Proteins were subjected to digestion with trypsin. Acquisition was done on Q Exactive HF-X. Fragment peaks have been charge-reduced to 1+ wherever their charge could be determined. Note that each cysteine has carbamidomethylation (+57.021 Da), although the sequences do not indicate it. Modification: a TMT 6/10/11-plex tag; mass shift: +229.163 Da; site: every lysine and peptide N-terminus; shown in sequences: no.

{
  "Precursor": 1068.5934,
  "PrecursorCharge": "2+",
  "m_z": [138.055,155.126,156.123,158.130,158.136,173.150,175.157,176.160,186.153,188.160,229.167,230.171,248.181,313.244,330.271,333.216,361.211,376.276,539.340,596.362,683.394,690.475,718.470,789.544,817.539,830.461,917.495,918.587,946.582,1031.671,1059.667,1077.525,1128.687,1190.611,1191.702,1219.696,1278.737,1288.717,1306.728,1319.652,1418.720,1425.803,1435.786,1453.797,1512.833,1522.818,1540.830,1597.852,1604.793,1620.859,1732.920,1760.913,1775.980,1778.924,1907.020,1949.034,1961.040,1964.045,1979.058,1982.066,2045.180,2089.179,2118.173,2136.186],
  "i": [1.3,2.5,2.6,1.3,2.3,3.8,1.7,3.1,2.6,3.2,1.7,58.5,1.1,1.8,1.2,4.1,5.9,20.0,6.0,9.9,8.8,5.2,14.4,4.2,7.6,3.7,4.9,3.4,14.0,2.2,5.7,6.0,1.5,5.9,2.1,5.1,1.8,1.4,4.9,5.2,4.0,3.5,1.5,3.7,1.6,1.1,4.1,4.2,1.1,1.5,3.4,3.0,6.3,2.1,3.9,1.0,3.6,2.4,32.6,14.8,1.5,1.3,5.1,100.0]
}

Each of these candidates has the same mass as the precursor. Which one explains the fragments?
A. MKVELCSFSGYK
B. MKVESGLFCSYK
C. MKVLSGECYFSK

Option A: MKVELCSFSGYK. The number of matched b and y ions is 22 for A, 12 for B and 8 for C.

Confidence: very strong
Peak assignments:
| m/z | ion |
|---|---|
| 230.171 | whole tag |
| 333.216 | a1 |
| 361.211 | b1 |
| 376.276 | y1 |
| 539.340 | y2 |
| 596.362 | y3 |
| 683.394 | y4 |
| 690.475 | a2 |
| 718.470 | b2 |
| 789.544 | a3 |
| 817.539 | b3 |
| 830.461 | y5 |
| 917.495 | y6 |
| 918.587 | a4 |
| 946.582 | b4 |
| 1031.671 | a5 |
| 1059.667 | b5 |
| 1077.525 | y7 |
| 1190.611 | y8 |
| 1191.702 | a6 |
| 1219.696 | b6 |
| 1278.737 | a7 |
| 1288.717 | b7-H2O |
| 1306.728 | b7 |
| 1319.652 | y9 |
| 1418.720 | y10 |
| 1425.803 | a8 |
| 1435.786 | b8-H2O |
| 1453.797 | b8 |
| 1512.833 | a9 |
| 1522.818 | b9-H2O |
| 1540.830 | b9 |
| 1597.852 | b10 |
| 1732.920 | a11 |
| 1760.913 | b11 |
| 1775.980 | y11 |
| 2136.186 | precursor |